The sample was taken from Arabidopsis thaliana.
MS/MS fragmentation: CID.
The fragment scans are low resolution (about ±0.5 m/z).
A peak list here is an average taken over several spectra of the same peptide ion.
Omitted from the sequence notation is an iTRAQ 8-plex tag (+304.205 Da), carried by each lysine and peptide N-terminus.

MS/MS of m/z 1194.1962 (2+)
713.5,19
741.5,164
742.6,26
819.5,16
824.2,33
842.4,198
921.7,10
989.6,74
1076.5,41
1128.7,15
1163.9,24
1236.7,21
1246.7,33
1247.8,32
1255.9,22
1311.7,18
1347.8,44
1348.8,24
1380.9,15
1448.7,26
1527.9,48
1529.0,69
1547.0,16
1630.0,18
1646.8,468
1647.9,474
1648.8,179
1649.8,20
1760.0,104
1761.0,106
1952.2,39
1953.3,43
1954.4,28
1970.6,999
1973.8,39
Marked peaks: 842.4 -> y7, 989.6 -> y8 +F, 1076.5 -> y9 +S, 1246.7 -> y11 +IG, 1347.8 -> y12 +T, 1448.7 -> y13 +T, 1646.8 -> y15 +PT, 1760.0 -> y16 +L, 741.5 -> b4, 1952.2 -> y18-18, 921.7 -> b6-18, 1236.7 -> b9-18, 1380.9 -> b11-18, 1527.9 -> b12-18, 1529.0 -> b12-17, 742.6 -> b4 isotope, 1247.8 -> y11 isotope, 1348.8 -> y12 isotope, 1647.9 -> y15 isotope, 1761.0 -> y16 isotope
Assignment: LPILPTTTIGSFPQTVELR
Assignment confidence: 90%
Mods: only the fixed ones
Calculated mass: 2386.3779 Da
Intensity explained: 58%
Backbone bonds with an ion: 8 of 18
Order taken from the database: L1-I3, P5-T6, I9-G10, P13-R19